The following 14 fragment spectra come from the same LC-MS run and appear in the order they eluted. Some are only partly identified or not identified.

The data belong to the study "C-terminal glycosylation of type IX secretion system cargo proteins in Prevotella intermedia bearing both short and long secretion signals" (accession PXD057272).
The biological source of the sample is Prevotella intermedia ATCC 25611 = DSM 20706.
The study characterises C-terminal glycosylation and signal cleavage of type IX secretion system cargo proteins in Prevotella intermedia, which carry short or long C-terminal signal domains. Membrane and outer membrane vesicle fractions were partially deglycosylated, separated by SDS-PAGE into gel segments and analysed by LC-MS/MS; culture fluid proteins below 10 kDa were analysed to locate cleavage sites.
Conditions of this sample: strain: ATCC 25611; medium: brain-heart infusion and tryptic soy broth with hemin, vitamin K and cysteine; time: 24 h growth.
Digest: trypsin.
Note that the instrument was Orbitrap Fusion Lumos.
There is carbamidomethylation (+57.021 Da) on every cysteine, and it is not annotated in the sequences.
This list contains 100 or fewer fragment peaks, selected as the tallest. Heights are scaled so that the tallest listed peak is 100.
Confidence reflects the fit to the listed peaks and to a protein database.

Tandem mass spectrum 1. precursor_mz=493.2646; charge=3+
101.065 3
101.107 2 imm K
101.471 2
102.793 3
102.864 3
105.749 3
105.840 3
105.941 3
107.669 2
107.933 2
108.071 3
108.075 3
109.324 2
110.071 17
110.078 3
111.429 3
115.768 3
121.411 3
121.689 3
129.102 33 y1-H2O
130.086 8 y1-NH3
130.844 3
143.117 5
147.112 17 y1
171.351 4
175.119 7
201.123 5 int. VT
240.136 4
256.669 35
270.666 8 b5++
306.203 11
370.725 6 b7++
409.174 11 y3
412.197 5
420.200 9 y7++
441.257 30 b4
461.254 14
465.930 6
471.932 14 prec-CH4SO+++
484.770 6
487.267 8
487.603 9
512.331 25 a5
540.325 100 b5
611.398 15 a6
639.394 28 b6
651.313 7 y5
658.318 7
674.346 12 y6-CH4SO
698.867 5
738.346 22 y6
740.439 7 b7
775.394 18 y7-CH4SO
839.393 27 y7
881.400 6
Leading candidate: VRQGVVTSNKM[Oxidation]DK (99%)
PTMs: oxidation on M11; Precursor error: +0.1 ppm

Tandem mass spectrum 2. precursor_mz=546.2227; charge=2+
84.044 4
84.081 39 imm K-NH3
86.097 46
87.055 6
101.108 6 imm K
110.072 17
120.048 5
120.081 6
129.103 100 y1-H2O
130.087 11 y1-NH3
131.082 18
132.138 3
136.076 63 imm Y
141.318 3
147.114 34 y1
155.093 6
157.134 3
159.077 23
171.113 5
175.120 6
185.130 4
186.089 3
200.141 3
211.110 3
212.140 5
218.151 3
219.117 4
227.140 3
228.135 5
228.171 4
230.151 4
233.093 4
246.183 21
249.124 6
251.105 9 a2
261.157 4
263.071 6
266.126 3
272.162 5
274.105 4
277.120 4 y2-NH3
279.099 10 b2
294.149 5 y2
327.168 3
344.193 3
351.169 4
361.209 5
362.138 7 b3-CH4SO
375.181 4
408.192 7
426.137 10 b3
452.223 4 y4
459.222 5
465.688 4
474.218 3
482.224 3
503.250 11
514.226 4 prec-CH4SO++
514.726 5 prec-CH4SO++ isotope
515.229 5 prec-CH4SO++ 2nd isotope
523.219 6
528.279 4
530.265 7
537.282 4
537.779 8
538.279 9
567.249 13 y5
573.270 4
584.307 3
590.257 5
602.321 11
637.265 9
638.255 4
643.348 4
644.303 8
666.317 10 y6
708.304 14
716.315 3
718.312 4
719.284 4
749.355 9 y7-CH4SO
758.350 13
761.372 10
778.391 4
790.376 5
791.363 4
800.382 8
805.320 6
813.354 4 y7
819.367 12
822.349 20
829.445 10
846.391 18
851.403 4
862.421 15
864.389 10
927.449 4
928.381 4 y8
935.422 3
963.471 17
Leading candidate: YDM[Oxidation]VDGTM[Oxidation]K (99%)
PTMs: oxidation on M3 and oxidation on M8; Precursor error: -0.2 ppm
Likely co-fragmented peptide: KTTGDVEDVK (2+, m/z 546.28): 230.15: b2; 246.18: y2; 361.21: y3; 503.25: b5; 602.32: b6; 761.37: y7; 846.39: b8; 862.42: y8; 963.47: y9

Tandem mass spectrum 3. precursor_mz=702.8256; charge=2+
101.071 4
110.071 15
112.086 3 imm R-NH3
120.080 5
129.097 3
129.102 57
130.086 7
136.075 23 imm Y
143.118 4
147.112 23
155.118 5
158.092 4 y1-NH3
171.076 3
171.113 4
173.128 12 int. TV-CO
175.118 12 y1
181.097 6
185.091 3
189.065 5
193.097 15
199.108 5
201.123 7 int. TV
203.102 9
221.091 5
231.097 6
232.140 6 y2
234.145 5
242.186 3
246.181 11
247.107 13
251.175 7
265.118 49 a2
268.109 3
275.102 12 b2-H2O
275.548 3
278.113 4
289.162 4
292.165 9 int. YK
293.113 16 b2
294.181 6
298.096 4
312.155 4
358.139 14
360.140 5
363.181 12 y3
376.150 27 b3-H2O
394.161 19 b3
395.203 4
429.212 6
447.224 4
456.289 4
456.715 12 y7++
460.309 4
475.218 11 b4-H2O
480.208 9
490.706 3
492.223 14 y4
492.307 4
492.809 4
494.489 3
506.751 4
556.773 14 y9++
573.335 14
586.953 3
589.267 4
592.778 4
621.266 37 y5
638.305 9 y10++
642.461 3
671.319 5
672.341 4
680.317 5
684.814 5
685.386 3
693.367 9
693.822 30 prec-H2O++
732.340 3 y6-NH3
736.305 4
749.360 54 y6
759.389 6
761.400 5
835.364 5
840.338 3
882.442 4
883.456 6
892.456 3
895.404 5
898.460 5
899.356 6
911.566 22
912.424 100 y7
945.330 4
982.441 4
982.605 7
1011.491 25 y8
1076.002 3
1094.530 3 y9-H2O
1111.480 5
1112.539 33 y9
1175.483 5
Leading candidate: EYTVYKEEMGR (99%)
PTMs: none; Precursor error: -1.8 ppm

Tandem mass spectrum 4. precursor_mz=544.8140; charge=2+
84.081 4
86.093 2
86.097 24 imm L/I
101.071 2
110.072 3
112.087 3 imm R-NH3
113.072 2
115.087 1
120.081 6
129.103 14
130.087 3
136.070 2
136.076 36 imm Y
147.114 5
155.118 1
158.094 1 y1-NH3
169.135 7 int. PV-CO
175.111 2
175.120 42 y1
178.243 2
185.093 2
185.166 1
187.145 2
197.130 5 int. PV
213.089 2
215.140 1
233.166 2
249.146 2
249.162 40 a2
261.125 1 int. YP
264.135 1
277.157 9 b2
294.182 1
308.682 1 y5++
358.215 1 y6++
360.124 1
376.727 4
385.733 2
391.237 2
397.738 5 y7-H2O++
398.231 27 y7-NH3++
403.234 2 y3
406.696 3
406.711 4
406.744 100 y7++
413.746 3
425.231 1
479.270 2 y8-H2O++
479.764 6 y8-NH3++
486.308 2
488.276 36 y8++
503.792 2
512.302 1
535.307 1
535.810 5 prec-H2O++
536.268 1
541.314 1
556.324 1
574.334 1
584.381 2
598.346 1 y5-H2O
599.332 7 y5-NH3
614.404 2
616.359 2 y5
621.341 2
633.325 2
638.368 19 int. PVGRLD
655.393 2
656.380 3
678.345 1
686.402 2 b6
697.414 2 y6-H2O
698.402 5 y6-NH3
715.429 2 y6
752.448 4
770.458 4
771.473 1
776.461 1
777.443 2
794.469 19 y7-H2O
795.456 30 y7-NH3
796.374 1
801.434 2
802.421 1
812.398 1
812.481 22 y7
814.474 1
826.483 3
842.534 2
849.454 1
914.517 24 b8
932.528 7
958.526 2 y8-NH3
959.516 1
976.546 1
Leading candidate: IYPVGRLDR (99%)
PTMs: none; Precursor error: -0.3 ppm

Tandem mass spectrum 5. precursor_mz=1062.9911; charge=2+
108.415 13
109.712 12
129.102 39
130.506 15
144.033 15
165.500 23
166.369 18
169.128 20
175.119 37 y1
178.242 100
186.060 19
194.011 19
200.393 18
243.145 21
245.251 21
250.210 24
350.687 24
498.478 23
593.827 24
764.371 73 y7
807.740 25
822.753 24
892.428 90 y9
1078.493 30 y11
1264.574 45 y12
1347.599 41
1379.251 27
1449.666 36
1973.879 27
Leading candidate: IADANKTM[Oxidation]WADGAPGYQSGR (90%)
PTMs: oxidation on M8; Precursor error: -0.8 ppm

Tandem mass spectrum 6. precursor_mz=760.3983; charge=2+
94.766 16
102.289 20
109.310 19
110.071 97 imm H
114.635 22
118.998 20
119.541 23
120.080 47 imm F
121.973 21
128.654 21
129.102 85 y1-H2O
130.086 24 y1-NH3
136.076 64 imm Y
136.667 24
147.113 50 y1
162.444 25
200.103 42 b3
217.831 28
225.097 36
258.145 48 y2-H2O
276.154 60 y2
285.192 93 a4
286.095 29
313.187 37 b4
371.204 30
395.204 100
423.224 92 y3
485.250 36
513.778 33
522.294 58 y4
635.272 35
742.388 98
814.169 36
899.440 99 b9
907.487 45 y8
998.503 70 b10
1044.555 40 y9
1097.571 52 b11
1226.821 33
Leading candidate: AAGLYHNTAVVFEK (99%)
PTMs: none; Precursor error: -0.7 ppm

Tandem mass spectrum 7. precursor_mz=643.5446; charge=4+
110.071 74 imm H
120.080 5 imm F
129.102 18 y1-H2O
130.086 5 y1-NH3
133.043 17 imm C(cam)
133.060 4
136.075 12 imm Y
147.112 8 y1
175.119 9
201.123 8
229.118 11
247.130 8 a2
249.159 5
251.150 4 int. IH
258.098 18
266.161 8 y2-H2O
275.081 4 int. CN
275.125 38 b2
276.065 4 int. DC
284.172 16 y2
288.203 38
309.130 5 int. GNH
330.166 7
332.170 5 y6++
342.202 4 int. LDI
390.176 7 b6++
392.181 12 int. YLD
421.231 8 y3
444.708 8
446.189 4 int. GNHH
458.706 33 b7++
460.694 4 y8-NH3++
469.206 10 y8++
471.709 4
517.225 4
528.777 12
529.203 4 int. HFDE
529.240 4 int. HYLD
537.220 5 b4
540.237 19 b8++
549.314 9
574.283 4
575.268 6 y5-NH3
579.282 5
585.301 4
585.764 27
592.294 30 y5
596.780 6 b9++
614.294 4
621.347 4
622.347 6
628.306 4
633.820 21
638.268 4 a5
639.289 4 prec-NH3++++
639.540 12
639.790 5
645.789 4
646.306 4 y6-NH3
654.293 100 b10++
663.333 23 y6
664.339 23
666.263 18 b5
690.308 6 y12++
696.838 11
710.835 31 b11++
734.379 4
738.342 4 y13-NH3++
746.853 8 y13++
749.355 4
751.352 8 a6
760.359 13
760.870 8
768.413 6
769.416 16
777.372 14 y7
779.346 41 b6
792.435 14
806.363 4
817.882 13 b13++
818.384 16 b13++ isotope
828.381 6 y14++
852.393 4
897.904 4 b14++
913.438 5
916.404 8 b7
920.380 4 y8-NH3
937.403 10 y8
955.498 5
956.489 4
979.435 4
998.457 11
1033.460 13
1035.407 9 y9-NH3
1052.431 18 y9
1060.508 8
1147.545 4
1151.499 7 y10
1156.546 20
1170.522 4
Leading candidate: HHFDEIHYLDIVDCNAGNHHK (99%)
PTMs: only the fixed ones; Precursor error: -0.6 ppm
Likely co-fragmented peptide: LDTYKDFGGIR (2+, m/z 642.83): 175.12: y1; 229.12: b2; 288.20: y2; 330.17: b3; 549.31: y5; 664.34: y6; 792.44: y7; 955.50: y8

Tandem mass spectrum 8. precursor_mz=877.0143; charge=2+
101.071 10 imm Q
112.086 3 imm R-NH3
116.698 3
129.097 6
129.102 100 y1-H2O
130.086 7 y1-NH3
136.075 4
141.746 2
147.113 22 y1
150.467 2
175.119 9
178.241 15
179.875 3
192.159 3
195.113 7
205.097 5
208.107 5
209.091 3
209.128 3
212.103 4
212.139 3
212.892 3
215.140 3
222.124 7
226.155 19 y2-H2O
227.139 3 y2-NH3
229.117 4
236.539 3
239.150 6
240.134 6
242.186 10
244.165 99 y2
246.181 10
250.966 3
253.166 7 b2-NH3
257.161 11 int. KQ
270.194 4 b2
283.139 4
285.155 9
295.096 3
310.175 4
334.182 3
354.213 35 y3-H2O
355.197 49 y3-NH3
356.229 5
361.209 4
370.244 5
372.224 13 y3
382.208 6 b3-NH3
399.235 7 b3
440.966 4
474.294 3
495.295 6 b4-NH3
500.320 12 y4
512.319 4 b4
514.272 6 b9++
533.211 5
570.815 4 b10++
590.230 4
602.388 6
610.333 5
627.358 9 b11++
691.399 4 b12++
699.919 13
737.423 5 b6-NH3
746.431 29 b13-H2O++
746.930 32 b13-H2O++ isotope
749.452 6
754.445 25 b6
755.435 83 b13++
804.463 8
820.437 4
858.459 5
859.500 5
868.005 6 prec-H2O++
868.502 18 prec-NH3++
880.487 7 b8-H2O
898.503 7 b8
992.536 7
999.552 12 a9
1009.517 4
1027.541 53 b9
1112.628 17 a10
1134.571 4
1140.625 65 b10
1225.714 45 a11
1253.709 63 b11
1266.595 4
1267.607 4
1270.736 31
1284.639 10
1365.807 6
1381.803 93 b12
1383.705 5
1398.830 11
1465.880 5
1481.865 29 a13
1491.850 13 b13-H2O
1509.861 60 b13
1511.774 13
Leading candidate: IRELLEGSELIKQPK (99%)
PTMs: none; Precursor error: -0.3 ppm
Likely co-fragmented peptide: LKGAVEYNEFKLDVK (2+, m/z 876.98): 242.19: b2; 246.18: y2; 361.21: y3; 370.24: b4; 474.29: y4; 602.39: y5; 749.45: y6; 992.54: y8; 1284.64: y10; 1511.77: y13

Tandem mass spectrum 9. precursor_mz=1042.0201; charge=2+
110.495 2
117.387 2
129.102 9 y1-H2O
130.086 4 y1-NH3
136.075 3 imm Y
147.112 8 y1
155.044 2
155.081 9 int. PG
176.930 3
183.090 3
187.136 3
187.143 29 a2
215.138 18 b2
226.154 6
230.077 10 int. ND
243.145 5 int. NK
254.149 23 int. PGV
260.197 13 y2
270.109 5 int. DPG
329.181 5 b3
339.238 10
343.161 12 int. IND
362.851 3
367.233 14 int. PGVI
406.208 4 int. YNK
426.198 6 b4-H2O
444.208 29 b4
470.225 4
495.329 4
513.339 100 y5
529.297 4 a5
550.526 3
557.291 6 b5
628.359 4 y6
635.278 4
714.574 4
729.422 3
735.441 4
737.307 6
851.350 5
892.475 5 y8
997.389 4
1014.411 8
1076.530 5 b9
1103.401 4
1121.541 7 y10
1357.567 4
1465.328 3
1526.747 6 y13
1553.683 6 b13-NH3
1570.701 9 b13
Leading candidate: TINDIYNKNDYTDPGVIK (99%)
PTMs: none; Precursor error: -0.6 ppm

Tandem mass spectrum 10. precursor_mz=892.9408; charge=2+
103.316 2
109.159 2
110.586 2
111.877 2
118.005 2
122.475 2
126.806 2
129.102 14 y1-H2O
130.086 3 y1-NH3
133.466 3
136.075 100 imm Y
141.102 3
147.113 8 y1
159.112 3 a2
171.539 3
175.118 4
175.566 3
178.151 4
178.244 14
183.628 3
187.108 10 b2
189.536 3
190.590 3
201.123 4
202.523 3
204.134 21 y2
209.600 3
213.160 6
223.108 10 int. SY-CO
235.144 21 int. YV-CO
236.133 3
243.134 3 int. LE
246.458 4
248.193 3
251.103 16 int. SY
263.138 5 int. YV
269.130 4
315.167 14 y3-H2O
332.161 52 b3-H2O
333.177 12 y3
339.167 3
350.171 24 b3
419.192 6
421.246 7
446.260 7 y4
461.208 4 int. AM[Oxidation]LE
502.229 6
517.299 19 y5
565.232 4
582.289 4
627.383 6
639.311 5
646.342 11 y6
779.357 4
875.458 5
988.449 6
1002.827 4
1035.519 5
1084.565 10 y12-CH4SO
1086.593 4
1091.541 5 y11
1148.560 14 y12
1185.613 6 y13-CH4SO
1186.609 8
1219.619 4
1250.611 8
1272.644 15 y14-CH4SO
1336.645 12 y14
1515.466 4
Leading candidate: VSYVSTGGGAM[Oxidation]LEAIEGK (99%)
PTMs: oxidation on M11; Precursor error: +0.5 ppm

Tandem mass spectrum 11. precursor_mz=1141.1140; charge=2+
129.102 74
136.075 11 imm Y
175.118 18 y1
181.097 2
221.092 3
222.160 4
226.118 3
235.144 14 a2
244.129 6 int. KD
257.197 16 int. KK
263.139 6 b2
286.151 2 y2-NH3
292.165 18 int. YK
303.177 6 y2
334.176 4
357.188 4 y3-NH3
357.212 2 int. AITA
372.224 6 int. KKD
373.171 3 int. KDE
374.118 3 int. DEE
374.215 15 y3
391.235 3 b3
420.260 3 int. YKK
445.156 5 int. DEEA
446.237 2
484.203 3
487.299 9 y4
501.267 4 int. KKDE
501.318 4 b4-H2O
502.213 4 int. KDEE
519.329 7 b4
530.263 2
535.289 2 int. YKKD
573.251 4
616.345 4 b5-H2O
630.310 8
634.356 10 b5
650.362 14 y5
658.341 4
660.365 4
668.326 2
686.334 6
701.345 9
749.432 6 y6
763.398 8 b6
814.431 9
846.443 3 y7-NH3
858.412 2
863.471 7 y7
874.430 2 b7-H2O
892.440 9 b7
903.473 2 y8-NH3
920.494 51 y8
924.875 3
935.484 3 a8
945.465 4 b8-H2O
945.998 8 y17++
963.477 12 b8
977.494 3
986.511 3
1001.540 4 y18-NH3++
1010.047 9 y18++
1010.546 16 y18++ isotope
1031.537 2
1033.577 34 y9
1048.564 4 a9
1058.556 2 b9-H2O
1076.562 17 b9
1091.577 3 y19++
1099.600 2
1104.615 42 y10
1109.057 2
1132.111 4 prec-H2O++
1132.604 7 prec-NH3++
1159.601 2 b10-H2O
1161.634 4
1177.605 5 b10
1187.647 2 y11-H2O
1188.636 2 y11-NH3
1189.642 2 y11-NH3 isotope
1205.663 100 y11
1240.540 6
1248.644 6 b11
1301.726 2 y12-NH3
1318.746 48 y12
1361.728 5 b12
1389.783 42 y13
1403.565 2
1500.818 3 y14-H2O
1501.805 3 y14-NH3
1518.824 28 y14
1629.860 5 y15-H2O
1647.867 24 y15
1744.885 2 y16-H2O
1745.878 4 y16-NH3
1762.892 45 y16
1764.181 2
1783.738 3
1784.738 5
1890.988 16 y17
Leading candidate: VYKKDEEAITALGNVYLAQR (99%)
PTMs: none; Precursor error: +0.9 ppm

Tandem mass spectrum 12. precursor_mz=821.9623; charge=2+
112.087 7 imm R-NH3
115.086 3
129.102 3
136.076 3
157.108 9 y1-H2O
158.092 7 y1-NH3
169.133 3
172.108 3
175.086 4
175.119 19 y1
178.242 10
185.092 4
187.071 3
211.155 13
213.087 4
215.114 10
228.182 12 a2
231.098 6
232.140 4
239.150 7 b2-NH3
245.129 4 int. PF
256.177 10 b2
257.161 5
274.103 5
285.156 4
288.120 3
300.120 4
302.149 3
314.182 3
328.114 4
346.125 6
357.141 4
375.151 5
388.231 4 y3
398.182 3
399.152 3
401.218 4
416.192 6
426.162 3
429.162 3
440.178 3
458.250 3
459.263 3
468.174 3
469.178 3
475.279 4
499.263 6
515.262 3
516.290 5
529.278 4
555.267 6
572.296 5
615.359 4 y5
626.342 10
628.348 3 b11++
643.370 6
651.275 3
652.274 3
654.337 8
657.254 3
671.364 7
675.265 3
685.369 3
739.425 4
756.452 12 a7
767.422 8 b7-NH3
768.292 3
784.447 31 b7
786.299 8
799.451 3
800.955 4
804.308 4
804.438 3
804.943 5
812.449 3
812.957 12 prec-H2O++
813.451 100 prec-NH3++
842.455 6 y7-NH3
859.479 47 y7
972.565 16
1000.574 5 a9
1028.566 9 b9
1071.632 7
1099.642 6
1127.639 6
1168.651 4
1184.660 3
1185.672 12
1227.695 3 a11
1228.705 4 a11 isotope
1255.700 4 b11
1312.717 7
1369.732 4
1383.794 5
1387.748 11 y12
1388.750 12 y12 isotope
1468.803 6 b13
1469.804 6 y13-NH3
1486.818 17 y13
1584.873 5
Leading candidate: RVNVPFAFPLNVNR (65%); alternatively RVNVPFFAPLNVNR (5%)
The peaks leave doubt about the order of one residue pair.

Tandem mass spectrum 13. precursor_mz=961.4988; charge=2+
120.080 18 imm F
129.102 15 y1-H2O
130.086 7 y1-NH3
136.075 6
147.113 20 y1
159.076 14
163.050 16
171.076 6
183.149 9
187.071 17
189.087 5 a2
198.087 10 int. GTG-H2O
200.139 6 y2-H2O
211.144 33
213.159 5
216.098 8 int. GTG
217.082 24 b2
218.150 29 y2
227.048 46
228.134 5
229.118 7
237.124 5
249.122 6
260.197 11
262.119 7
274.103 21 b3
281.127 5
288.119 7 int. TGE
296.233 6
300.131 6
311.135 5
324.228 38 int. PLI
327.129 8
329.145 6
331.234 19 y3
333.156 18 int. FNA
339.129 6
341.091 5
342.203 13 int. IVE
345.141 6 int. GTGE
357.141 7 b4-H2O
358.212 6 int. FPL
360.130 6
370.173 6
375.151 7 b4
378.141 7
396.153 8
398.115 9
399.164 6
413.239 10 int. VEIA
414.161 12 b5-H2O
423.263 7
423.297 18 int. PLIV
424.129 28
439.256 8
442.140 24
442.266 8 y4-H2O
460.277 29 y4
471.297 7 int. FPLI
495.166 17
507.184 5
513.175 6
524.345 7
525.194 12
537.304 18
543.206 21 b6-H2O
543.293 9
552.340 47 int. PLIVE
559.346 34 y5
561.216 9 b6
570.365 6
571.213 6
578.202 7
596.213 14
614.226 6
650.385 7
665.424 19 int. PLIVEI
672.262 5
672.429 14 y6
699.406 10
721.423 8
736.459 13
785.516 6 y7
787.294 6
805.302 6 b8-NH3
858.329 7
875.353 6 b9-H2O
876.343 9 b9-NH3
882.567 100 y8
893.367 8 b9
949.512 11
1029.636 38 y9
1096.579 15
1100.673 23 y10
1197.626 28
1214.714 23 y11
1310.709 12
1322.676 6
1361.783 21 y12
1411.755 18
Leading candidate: TDGTGEFNAFPLIVEIAK (99%)
PTMs: none; Precursor error: -0.1 ppm

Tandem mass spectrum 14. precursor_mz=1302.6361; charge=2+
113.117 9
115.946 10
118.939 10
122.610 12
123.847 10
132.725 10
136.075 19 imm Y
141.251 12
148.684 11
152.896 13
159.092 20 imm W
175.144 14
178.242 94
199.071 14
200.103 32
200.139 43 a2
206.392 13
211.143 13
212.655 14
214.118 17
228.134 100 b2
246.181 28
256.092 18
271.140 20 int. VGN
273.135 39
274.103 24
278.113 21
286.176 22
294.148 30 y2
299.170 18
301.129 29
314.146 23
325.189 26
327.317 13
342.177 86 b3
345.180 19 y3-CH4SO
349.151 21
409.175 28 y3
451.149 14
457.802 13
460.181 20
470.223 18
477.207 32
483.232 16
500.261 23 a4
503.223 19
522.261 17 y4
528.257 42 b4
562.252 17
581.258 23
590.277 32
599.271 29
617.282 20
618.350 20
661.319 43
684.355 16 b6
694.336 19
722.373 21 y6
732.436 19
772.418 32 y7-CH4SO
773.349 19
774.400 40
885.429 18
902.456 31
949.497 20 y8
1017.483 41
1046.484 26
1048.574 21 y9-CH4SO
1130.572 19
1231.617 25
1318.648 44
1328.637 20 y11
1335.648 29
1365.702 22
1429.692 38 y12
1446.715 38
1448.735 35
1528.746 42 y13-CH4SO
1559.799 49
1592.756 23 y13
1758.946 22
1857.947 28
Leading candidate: NINWVGNTIYTTDYLNSLLDM[Oxidation]K (99%)
PTMs: oxidation on M21; Precursor error: -0.0 ppm